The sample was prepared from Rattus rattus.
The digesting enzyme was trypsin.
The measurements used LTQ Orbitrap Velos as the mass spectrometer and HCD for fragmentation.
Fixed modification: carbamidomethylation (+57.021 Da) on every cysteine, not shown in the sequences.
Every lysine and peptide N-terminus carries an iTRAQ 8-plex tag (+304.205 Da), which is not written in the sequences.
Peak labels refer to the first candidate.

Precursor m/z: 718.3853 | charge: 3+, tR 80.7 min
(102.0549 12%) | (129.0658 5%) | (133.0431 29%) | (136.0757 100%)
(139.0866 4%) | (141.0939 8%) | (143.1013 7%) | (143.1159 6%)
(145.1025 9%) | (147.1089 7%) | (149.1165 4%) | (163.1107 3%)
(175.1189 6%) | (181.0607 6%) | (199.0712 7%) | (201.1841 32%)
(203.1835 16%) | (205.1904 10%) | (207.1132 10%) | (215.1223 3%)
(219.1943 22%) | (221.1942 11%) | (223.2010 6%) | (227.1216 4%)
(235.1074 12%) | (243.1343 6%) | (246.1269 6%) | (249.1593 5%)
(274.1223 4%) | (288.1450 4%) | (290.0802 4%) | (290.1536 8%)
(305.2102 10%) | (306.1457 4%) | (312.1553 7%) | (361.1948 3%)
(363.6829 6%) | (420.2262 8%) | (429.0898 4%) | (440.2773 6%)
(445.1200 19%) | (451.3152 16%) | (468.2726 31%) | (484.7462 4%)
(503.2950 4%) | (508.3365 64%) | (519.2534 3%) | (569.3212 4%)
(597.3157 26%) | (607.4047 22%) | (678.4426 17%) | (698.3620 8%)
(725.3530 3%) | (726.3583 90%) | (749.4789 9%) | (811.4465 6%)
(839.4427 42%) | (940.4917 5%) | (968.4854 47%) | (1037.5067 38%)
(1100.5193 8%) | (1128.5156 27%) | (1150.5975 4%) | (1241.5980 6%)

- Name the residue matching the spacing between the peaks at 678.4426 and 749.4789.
  Here the gap is 71.0363, a match for alanine (A) with its residue mass of 71.0371.

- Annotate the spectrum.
    451.3152 y1 +K
  508.3365 y2 +G
  607.4047 y3 +V
  678.4426 y4 +A
  749.4789 y5 +A
  468.2726 b1 +Y
  597.3157 b2 +E
  726.3583 b3 +E
  839.4427 b4 +L
  968.4854 b5 +E
  1128.5156 b6 +C
  1241.5980 b7 +L
  440.2773 a1
  569.3212 a2
  698.3620 a3
  811.4465 a4
  940.4917 a5
  1100.5193 a6
  207.1132 int(YA-CO)
  235.1074 int(YA)
  243.1343 int(EL)
  246.1269 int(CL-CO)
  274.1223 int(CL)
  290.0802 int(EC)
  306.1457 int(YAA)
  102.0549 E immonium
  133.0431 C(cam) immonium
  136.0757 Y immonium
  305.2102 whole tag

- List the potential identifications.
  * YEELECLYAAVGK [very high, 99%]

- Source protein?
  Transformation/transcription domain-associated protein (Trrap, A0ABK0M266, Rattus norvegicus), residues 2242 to 2254; number of other genes with the same peptide: 1.